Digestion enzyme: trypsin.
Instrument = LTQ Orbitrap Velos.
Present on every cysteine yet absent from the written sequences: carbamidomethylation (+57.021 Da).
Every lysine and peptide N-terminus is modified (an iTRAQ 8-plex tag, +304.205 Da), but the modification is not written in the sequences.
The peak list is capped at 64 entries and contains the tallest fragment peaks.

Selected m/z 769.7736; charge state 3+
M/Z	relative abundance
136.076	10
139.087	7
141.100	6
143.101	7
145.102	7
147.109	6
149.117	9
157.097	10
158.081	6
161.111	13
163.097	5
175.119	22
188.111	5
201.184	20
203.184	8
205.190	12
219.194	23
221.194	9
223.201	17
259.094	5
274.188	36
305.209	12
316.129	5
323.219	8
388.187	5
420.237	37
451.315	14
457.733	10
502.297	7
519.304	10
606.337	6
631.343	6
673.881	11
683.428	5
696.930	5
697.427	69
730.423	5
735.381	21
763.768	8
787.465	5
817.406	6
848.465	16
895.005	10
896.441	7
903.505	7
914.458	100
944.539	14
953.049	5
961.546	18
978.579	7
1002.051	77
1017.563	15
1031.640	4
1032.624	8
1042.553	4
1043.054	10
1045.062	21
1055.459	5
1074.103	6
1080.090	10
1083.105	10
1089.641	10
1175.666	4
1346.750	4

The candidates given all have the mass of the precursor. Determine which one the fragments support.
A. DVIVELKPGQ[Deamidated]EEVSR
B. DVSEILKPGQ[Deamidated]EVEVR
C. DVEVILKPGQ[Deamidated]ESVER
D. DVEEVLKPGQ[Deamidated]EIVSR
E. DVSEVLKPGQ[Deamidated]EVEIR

DVSEILKPGQ[Deamidated]EVEVR (B). Matched b and y ions per candidate: 5 for A, 22 for B, 6 for C, 5 for D and 7 for E.

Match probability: 95%
Labelled peaks: 914.46 -> y8, 697.43 -> b7^2, 420.24 -> b1, 274.19 -> y2, 175.12 -> y1, 735.38 -> b4, 961.55 -> b6, 848.47 -> b5, 1017.56 -> b13^2, 944.54 -> y14^2, 673.88 -> y9^2, 457.73 -> y8^2, 519.30 -> b2, 895.01 -> y13^2, 763.77 -> precursor-18^3, 903.51 -> b11^2, 502.30 -> y4, 896.44 -> y8-18, 817.41 -> y7, 631.34 -> y5, 606.34 -> b3, 730.42 -> y10^2, 953.05 -> b12^2, 259.09 -> internal Q[Deamidated]E, 1346.75 -> y9